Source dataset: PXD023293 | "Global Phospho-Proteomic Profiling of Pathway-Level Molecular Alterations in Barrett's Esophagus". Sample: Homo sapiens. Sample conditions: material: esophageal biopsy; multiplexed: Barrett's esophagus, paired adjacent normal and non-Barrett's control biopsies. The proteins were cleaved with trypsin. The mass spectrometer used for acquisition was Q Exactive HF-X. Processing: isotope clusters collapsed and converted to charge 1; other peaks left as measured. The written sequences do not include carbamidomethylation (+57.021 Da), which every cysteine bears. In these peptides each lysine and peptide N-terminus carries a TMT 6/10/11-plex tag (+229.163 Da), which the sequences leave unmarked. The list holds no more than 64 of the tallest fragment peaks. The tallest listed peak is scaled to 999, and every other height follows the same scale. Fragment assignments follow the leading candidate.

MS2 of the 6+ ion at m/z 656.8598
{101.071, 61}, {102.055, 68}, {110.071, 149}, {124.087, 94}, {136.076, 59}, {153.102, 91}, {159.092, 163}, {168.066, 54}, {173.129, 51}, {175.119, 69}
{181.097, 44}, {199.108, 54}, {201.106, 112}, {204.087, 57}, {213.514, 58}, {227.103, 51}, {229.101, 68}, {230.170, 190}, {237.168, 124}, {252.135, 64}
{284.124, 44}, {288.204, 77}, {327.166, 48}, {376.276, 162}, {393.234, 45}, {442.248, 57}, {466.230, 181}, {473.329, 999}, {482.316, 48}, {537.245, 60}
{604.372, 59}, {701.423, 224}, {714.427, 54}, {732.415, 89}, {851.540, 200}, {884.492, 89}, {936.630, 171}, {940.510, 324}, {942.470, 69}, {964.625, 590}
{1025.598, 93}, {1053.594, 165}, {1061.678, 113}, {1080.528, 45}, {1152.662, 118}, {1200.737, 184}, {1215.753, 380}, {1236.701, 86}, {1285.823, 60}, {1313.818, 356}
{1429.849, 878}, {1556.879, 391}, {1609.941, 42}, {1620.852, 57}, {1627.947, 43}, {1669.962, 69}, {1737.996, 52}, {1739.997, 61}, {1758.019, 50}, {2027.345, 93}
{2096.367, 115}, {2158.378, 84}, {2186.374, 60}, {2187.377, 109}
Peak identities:
376.276	y1
473.329	y2
237.168	y2(2+)
604.372	y3
701.423	y4
1620.852	y13
851.540	b3
964.625	b4
1061.678	b5
1215.753	b7
1429.849	b9
1627.947	b11
1609.941	b11-18
1737.996	b12-18
936.630	a4
181.097	int. PT-18
199.108	int. PT
201.106	int. PM-28
227.103	int. PE
229.101	int. PM
252.135	int. PPG
284.124	int. PEG
327.166	int. PTQ
466.230	int. PPGVD
101.071	Imm-Q
102.055	Imm-E
136.076	Imm-Y
230.170	tag ion
Potential peptides: {"KYTLPPGVDPTQVSSSLSPEGTLTVEAPMPK with a sodium ion in place of a proton (+21.982 Da); the site is not settled": "40%"}
Precursor neutral mass: 3935.115 Da